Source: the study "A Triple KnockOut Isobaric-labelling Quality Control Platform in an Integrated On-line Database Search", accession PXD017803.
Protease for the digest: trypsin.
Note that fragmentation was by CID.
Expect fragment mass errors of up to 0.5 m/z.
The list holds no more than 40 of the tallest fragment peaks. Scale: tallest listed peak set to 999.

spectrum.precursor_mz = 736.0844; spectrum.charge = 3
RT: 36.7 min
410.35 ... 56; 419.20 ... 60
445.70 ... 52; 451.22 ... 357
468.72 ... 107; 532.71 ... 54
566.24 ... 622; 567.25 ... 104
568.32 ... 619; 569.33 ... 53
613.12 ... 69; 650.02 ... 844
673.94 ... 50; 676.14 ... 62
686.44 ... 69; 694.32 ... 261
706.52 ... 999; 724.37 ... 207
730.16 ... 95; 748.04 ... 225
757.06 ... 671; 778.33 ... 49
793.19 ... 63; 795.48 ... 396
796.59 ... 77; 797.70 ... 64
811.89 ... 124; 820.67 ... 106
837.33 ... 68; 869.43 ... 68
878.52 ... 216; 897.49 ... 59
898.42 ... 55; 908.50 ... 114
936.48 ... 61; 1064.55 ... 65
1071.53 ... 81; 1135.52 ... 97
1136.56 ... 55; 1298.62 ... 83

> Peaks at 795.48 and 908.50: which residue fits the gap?
A residue mass of 113.08, that of leucine or isoleucine (L/I), matches the observed gap of 113.02.

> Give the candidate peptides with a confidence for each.
(+304.21)-GAFGTVVQAYLTQDK(+304.21), firm

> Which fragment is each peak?
419.20 (b6++) | 451.22 (y1) | 468.72 (b7++) | 532.71 (b8++) | 566.24 (y2) | 567.25 (y2 isotope) | 568.32 (b9++) | 650.02 (b10++) | 694.32 (y3) | 706.52 (b11++) | 730.16 (prec-H2O+++) | 748.04 (b12-H2O++) | 757.06 (b12++) | 778.33 (y4-NH3) | 795.48 (y4) | 796.59 (y4 isotope) | 811.89 (b13-H2O++) | 820.67 (b13++) | 837.33 (b6) | 869.43 (b14-H2O++) | 878.52 (b14++ or y13-H2O++) | 908.50 (y5) | 936.48 (b7) | 1064.55 (b8) | 1071.53 (y6) | 1135.52 (b9) | 1136.56 (b9 isotope) | 1298.62 (b10)

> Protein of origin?
Protein kinase MCK1 (MCK1, P21965), residues 44 to 58.

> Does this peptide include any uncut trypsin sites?
None.

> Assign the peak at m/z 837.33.
The peak at m/z 837.33 is assigned to b6, which represents the first 6 residues (GAFGTV), charge 1+.